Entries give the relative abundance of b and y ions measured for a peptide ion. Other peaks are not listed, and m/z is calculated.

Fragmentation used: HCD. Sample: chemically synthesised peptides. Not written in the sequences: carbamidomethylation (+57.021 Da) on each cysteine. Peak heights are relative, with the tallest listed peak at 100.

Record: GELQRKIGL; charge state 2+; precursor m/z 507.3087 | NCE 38
(132.102 33) [y(1)]
(187.071 71) [b(2)]
(189.123 31) [y(2)]
(300.155 11) [b(3)]
(302.207 6) [y(3)]
(357.735 26) [y(6) 2+]
(413.251 74) [b(7) 2+]
(414.277 36) [y(7) 2+]
(430.302 13) [y(4)]
(441.761 14) [b(8) 2+]
(478.798 11) [y(8) 2+]
(584.315 26) [b(5)]
(586.404 33) [y(5)]
(712.410 100) [b(6)]
(714.462 90) [y(6)]
(825.494 11) [b(7)]
(827.546 88) [y(7)]
(882.516 8) [b(8)]

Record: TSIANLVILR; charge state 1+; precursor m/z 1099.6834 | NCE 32
(175.119 100) [y(1)]
(189.087 16) [b(2)]
(288.203 18) [y(2)]
(487.251 37) [b(5)]
(600.335 60) [b(6)]
(699.404 26) [b(7)]

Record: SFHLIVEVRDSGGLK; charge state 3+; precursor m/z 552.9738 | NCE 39
(147.113 100) [y(1)]
(159.113 6) [y(3) 2+]
(235.108 17) [b(2)]
(260.197 13) [y(2)]
(317.218 6) [y(3)]
(372.167 75) [b(3)]
(374.240 5) [y(4)]
(416.238 29) [y(8) 2+]
(461.272 17) [y(5)]
(480.759 5) [y(9) 2+]
(485.251 27) [b(4)]
(530.293 24) [y(10) 2+]
(576.299 7) [y(6)]
(586.835 35) [y(11) 2+]
(598.335 11) [b(5)]
(643.377 29) [y(12) 2+]
(697.403 8) [b(6)]
(755.904 6) [b(14) 2+]
(826.446 5) [b(7)]
(831.468 12) [y(8)]
(960.511 22) [y(9)]
(1059.579 35) [y(10)]
(1172.663 19) [y(11)]
(1285.747 11) [y(12)]

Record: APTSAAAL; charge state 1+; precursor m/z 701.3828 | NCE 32
(169.097 19) [b(2)]
(203.139 13) [y(2)]
(270.145 23) [b(3)]
(274.176 5) [y(3)]
(357.177 66) [b(4)]
(428.214 100) [b(5)]
(499.251 83) [b(6)]
(570.288 35) [b(7)]
(630.346 4) [y(7)]

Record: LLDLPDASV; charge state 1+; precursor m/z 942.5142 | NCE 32
(205.118 3) [y(2)]
(227.175 14) [b(2)]
(276.155 5) [y(3)]
(342.202 81) [b(3)]
(391.182 3) [y(4)]
(455.286 4) [b(4)]
(488.235 100) [y(5)]
(552.339 1) [b(5)]
(601.319 8) [y(6)]
(738.403 2) [b(7)]
(825.435 3) [b(8)]

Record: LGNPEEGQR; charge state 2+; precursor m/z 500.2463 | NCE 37
(171.113 18) [b(2)]
(175.119 11) [y(1)]
(285.156 11) [b(3)]
(303.178 2) [y(2)]
(358.172 43) [y(6) 2+]
(360.199 23) [y(3)]
(415.194 1) [y(7) 2+]
(489.242 36) [y(4)]
(618.284 25) [y(5)]
(697.315 3) [b(7)]
(715.337 100) [y(6)]
(829.380 8) [y(7)]
(886.401 31) [y(8)]

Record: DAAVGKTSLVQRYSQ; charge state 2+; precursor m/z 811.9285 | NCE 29
(147.076 6) [y(1)]
(187.071 27) [b(2)]
(234.108 5) [y(2)]
(258.108 100) [b(3)]
(357.177 20) [b(4)]
(397.172 2) [y(3)]
(414.198 9) [b(5)]
(542.293 3) [b(6)]
(553.273 12) [y(4)]
(605.333 14) [y(10) 2+]
(613.846 9) [b(12) 2+]
(633.844 35) [y(11) 2+]
(643.341 14) [b(7)]
(681.331 21) [y(5)]
(683.378 27) [y(12) 2+]
(695.378 8) [b(13) 2+]
(718.896 18) [y(13) 2+]
(730.373 6) [b(8)]
(738.894 15) [b(14) 2+]
(754.415 22) [y(14) 2+]
(780.400 27) [y(6)]
(843.457 4) [b(9)]
(893.484 12) [y(7)]
(942.525 4) [b(10)]
(980.516 39) [y(8)]
(1081.564 71) [y(9)]
(1209.659 12) [y(10)]
(1266.680 51) [y(11)]
(1365.749 5) [y(12)]

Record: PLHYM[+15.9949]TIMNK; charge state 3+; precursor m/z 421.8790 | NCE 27
(147.113 98) [y(1)]
(174.605 4) [b(3) 2+]
(211.144 5) [b(2)]
(256.137 29) [b(4) 2+]
(261.156 45) [y(2)]
(329.655 33) [b(5) 2+]
(348.203 100) [b(3)]
(380.178 25) [b(6) 2+]
(392.196 71) [y(3)]
(458.717 7) [y(7) 2+]
(505.280 44) [y(4)]
(511.266 66) [b(4)]
(527.246 29) [y(8) 2+]
(583.788 41) [y(9) 2+]
(606.328 40) [y(5)]
(658.302 8) [b(5)]
(753.363 18) [y(6)]
(759.349 26) [b(6)]
(872.433 16) [b(7)]
(916.427 18) [y(7)]